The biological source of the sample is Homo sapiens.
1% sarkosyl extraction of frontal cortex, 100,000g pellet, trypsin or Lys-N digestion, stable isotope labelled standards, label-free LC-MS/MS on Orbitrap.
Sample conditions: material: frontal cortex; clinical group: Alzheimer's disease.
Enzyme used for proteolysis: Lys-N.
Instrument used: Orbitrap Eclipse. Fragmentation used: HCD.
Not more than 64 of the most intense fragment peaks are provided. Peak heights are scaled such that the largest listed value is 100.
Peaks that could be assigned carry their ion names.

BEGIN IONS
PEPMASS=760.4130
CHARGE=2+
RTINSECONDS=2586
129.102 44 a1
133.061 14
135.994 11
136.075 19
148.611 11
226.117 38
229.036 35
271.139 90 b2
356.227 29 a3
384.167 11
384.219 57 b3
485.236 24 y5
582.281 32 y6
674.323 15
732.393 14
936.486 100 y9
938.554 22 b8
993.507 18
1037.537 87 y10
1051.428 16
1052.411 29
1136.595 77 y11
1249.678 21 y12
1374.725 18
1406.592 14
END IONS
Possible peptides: {"[+27.9949]-KNIVTPRTPPPSQG": "very low, 30%"}